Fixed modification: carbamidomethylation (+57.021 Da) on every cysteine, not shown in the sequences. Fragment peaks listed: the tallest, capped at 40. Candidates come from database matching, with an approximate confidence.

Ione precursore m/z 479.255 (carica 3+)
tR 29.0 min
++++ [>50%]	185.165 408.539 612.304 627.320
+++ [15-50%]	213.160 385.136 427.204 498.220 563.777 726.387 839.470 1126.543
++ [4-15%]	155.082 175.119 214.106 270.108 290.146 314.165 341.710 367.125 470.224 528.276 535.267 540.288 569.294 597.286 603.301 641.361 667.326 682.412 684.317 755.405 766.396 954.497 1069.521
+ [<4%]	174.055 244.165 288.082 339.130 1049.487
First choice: VLPGDDLVSLHDR
Chance of being right: 99%
Alternatives: nothing close
Organism: Ferrimicrobium acidiphilum | Order not shown by the fragments: V1-L2
Marked peaks: 175.119 -> y(1); 290.146 -> y(2); 427.204 -> y(3); 214.106 -> y(3)^2; 540.288 -> y(4); 627.320 -> y(5); 314.165 -> y(5)^2; 726.387 -> y(6); 839.470 -> y(7); 954.497 -> y(8); 1069.521 -> y(9); 535.267 -> y(9)^2; 1126.543 -> y(10); 563.777 -> y(10)^2; 612.304 -> y(11)^2; 408.539 -> y(11)^3; 213.160 -> b(2); 597.286 -> b(6); 603.301 -> y(11)-H2O^2; 185.165 -> a(2); 569.294 -> a(6); 155.082 -> internal-PG; 270.108 -> internal-PGD; 288.082 -> internal-GDD; 385.136 -> internal-PGDD; 498.220 -> internal-PGDDL

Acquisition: Organism of origin: Ferrimicrobium acidiphilum DSM 19497. Conditions of this sample: strain: DSM 19497; material: cells. The sample was digested using trypsin. MS/MS on Orbitrap Fusion, fragmentation by HCD.